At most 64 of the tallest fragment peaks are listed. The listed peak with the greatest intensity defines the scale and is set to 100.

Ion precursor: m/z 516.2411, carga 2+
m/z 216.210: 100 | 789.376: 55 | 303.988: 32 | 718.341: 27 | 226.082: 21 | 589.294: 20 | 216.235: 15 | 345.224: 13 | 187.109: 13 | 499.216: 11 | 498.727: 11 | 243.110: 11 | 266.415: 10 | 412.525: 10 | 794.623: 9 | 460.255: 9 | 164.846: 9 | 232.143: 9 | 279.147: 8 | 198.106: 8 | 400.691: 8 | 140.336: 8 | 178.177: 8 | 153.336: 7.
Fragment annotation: 226.082: b2-NH3; 232.143: y2; 243.110: b2; 345.224: y3; 460.255: y4; 589.294: y5; 718.341: y6; 789.376: y7
Candidate: NQAEEDLGR
Match confidence: 99%
Could also be: none found
Monoisotopic mass: 1030.4680 Da
Precursor mass error: -0.3 ppm
Share of listed intensity explained: 38%
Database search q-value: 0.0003
From protein: Bridging integrator 1b (bin1b, A0A2R8QMI5)
Taxon: Danio rerio
Observed mass: 1030.468 Da

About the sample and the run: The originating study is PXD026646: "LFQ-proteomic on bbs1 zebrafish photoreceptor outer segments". The sample analysed here came from Danio rerio. Experimental condition: material: photoreceptor outer segments (retina); genotype: wild type sibling; time: adult, 5 months; extract: sucrose gradient enriched outer segments. Protease: trypsin. The measurements used Q Exactive HF as the mass spectrometer and HCD for fragmentation.